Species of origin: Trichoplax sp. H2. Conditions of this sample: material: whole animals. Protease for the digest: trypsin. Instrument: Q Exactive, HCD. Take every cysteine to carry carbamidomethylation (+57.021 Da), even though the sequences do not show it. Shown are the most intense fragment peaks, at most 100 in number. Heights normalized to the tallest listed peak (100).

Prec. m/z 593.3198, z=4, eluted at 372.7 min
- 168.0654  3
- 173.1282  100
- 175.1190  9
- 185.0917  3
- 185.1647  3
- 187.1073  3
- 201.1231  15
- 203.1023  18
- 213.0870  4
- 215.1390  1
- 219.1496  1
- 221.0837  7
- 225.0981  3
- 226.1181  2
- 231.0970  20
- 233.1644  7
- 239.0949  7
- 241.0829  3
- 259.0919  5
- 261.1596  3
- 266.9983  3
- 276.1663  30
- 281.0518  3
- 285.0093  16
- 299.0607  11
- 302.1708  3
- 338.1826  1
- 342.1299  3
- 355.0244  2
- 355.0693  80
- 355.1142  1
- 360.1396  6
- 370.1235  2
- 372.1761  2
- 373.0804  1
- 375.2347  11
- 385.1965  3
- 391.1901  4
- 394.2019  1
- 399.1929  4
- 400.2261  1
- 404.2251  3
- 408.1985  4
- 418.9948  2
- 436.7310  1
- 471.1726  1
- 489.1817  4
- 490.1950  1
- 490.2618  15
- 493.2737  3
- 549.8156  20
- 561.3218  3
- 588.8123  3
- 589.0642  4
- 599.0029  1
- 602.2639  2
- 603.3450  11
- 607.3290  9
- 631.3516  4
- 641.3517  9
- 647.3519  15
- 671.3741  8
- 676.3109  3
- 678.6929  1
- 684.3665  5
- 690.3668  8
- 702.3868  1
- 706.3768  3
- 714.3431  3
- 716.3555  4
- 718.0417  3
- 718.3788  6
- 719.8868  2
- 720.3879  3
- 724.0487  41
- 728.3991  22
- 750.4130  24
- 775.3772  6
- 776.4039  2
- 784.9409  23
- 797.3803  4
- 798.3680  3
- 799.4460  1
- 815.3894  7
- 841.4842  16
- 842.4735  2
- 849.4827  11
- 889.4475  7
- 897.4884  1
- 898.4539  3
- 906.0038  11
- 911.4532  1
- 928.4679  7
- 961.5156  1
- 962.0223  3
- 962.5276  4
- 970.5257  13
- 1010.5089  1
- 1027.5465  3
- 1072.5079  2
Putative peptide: SITEEELLNKDIIRPEDVTR, 99%
Mods: none; Chemical formula: C101H172N28O37; Calculated monoisotopic mass: 2369.2438 Da; Precursor error: +2.6 ppm; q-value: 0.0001
Peak labels: [(173.13, "a2+"), (175.12, "y1+"), (201.12, "b2+"), (203.10, "internal-TE-CO"), (213.09, "internal-TE-H2O"), (215.14, "internal-IT"), (231.10, "internal-TE"), (241.08, "internal-EE-H2O"), (259.09, "internal-EE"), (276.17, "y2+"), (302.17, "b3+"), (342.13, "internal-PED"), (360.14, "internal-TEE"), (372.18, "internal-EEL"), (375.23, "y3+"), (436.73, "y7++"), (489.18, "internal-TEEE"), (490.26, "y4+"), (493.27, "y8++"), (549.82, "y9++"), (561.32, "y14+++"), (588.81, "prec-H2O++++"), (589.06, "prec-NH3++++"), (607.33, "y10++"), (647.35, "y16+++"), (671.37, "y11++"), (690.37, "y17+++"), (716.36, "y6+"), (719.89, "y12-NH3++"), (724.05, "y18+++"), (728.40, "y12++"), (784.94, "y13++"), (841.48, "y14++"), (897.49, "y15-NH3++"), (906.00, "y15++"), (961.52, "y16-H2O++"), (962.02, "y16-H2O++ isotope"), (962.53, "y16-H2O++ 2nd isotope"), (970.53, "y16++")]